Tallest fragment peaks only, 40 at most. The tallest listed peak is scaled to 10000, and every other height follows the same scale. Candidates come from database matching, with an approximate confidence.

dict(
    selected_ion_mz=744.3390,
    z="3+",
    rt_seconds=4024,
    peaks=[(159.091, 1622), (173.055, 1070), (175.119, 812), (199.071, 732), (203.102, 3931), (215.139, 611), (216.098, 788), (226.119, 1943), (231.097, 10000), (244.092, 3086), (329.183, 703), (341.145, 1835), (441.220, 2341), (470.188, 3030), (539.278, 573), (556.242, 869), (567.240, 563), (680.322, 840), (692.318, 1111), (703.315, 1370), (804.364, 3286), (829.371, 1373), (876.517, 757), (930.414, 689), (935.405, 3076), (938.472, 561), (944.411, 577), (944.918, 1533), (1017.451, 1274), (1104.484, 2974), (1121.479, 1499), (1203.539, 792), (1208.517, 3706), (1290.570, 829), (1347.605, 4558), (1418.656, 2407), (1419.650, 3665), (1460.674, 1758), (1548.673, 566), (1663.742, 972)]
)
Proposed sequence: TEIPQDEPISWMTFDHER
Confidence: 0.99
Elemental formula: C98H143N25O33S
Theoretical neutral mass: 2230.0001 Da
Cleavages seen: 11 of 17
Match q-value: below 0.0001
Taxon: Sordaria macrospora
Precursor neutral mass: 2229.995 Da
Assigned peaks: 175.119 [y1]; 441.220 [y3]; 556.242 [y4]; 703.315 [y5]; 804.364 [y6]; 935.405 [y7]; 1121.479 [y8]; 1208.517 [y9]; 1418.656 [y11]; 944.411 [y15(2+)]; 231.097 [b2]; 203.102 [a2]; 216.098 [internal QD-28]; 226.119 [internal PQ]; 244.092 [internal QD]; 341.145 [internal PQD]; 470.188 [internal PQDE]; 567.240 [internal PQDEP]; 680.322 [internal PQDEPI]; 159.091 [imm. W]; 1419.650 [y11 M+1]

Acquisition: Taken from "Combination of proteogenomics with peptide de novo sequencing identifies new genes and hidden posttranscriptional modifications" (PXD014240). The analysed material came from Sordaria macrospora. Sample conditions: strain: R19027 (wild type); genotype: wild type; genome: PRJNA391581; material: mycelium; time: 7 days; medium: BMM liquid medium; method: trypsin digestion, pH 8. Peptides were produced with trypsin as the protease.